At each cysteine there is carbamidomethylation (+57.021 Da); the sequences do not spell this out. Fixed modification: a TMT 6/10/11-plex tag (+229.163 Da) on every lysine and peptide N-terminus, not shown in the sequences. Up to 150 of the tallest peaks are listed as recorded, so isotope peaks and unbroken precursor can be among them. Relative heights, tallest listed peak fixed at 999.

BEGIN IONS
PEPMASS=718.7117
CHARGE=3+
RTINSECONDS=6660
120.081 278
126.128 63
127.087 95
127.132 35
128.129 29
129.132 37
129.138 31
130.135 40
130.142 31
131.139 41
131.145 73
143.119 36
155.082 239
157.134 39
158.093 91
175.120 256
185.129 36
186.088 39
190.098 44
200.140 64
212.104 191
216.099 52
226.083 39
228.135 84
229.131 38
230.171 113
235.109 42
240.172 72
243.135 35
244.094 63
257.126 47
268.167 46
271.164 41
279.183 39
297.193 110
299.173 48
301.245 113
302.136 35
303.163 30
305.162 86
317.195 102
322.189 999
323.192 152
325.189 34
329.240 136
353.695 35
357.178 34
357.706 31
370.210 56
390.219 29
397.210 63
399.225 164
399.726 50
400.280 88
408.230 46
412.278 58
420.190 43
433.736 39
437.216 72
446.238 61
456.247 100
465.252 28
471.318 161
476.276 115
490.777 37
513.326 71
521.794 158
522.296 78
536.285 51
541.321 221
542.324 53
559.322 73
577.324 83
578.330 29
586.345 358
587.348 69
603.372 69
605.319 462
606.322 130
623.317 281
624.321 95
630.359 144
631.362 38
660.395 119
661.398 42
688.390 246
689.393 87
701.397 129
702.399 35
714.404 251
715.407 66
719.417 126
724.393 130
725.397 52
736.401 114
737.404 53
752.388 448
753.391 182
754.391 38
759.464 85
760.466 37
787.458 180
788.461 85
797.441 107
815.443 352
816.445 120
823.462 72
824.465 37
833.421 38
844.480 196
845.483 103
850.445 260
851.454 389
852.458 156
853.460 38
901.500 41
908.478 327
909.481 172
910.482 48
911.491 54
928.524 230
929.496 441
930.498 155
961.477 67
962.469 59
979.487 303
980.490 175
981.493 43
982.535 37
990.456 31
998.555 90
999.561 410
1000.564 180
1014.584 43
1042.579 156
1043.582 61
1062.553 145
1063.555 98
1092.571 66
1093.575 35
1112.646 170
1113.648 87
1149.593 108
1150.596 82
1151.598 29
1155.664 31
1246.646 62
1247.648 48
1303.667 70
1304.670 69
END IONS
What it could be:
1. VM[Oxidation]EFVGPGIENLSVDFR (high, 99%)
Mods: oxidation on M2 | Formula: C94[13C]4H153N22[15N]O29S | Calculated monoisotopic mass: 2153.1030 Da | Source protein: Aconitate hydratase domain protein (Dhaf_1133, B8FZW9) | Residues: 239-255 | Precursor neutral mass: 2153.113 Da
Fragment ions: y1 175.120, y2 322.189, y3 437.216, y4 536.285, y5 623.317, y6 736.401, y7 850.445, y8 979.487, y9 1092.571, y10 1149.593, y11 1246.646, y12 1303.667, b1 329.240, b2 476.276, b3 605.319, b4 752.388, b5 851.454, b6 908.478, b8 1062.553, y1-NH3 158.093, y2-NH3 305.162, y3-NH3 420.190, y7-NH3 833.421, y8-H2O 961.477, b2-CH4SO 412.278, b3-CH4SO 541.321, b4-CH4SO 688.390, b5-CH4SO 787.458, b6-CH4SO 844.480, b8-CH4SO 998.555, a1 301.245, a3 577.324, a4 724.393, a5 823.462, internal-GP-CO 127.087, internal-GP 155.082, internal-NL-CO 200.140, internal-GPG 212.104, internal-EN-CO 216.099, internal-EN-H2O 226.083, internal-NL 228.135, internal-IE 243.135, internal-EN 244.094, internal-PGI 268.167, internal-SVD 302.136, internal-GPGI 325.189, internal-IEN 357.178, internal-PGIE 397.210, imm(F) 120.081, intact tag 230.171, reporter ion 126.128, reporter ion 127.132, reporter ion 128.129, reporter ion 129.132, reporter ion 129.138, reporter ion 130.135, reporter ion 130.142, reporter ion 131.139, reporter ion 131.145, y2 isotope 323.192, b3-CH4SO isotope 542.324, a3 isotope 578.330, b3 isotope 606.322, y5 isotope 624.321, b4-CH4SO isotope 689.393, a4 isotope 725.397, y6 isotope 737.404, b4 isotope 753.391, b4 2nd isotope 754.391, b5-CH4SO isotope 788.461, a5 isotope 824.465, b6-CH4SO isotope 845.483, b5 isotope 852.458, b5 2nd isotope 853.460, b6 isotope 909.481, b6 2nd isotope 910.482, b6 3rd isotope 911.491, y8 isotope 980.490, y8 2nd isotope 981.493, b8 isotope 1063.555, y9 isotope 1093.575, y10 isotope 1150.596, y10 2nd isotope 1151.598, y11 isotope 1247.648, y12 isotope 1304.670

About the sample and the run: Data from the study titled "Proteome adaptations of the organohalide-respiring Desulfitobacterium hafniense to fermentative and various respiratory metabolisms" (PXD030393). Species sampled: Desulfitobacterium hafniense DCB-2. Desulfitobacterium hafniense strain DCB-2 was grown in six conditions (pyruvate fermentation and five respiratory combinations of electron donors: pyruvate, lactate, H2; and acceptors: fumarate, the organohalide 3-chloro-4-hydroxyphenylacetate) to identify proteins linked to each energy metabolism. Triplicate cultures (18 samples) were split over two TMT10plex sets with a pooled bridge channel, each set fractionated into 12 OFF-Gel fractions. Conditions of this sample: strain: DCB-2; material: cells; extract: OFF-Gel peptide fraction; fraction: 01. The sample was digested using trypsin. Mass spectrometer: Orbitrap Fusion Lumos. Fragmentation method: HCD.